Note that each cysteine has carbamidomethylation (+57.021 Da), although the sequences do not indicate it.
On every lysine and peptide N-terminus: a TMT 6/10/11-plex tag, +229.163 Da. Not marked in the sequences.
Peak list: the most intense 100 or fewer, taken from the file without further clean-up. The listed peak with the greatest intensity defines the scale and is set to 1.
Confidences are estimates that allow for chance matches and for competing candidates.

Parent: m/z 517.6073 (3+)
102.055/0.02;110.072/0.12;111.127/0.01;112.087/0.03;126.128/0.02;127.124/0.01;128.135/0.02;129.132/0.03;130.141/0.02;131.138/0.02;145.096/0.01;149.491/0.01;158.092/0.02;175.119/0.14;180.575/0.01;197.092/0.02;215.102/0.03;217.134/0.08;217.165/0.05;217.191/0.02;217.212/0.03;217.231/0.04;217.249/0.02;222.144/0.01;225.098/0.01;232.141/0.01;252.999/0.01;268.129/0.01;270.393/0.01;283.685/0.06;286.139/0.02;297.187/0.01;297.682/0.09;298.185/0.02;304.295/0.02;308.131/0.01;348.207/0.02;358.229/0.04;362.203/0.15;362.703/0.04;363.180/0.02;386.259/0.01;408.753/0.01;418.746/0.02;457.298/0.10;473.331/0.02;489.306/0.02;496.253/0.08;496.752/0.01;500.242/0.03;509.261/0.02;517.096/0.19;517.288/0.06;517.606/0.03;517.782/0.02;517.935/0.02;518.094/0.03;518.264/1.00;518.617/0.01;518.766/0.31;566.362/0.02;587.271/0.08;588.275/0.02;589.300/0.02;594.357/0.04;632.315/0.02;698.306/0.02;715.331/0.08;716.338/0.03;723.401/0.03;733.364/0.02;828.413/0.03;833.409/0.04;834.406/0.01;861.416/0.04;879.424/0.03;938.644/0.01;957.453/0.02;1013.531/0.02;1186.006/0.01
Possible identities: {"QVHEIQSHMGR": "very strong"}
Mods: only the fixed ones; Share of listed intensity explained: 35%; Backbone bonds with an ion: 10 of 10; Protein's organism: Rattus norvegicus; Precursor neutral mass: 1549.800 Da; Residues the ladder does not order: none
Interpreted peaks: 102.055 is imm. E; 110.072 is imm. H; 112.087 is imm. R-NH3; 126.128 is reporter; 127.124 is reporter; 128.135 is reporter; 129.132 is reporter; 130.141 is reporter; 131.138 is reporter; 158.092 is y1-NH3; 175.119 is y1; 225.098 is int. SH; 232.141 is y2; 297.682 is b3++; 298.185 is b3++ isotope; 358.229 is b1; 362.203 is b4++; 362.703 is b4++ isotope; 363.180 is y3; 418.746 is b5++; 457.298 is b2; 500.242 is y4; 517.606 is parent+++; 566.362 is a3; 587.271 is y5; 588.275 is y5 isotope; 594.357 is b3; 698.306 is y6-NH3; 715.331 is y6; 716.338 is y6 isotope; 723.401 is b4; 828.413 is y7; 957.453 is y8

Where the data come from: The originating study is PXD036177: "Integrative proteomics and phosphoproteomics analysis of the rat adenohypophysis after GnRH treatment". The sample material stems from Rattus norvegicus. Conditions of this sample: material: adenohypophysis; multiplexed conditions: negative control and GnRH (gonadorelin) treated. Proteolysis was carried out with trypsin. Measured on Q Exactive HF (HCD).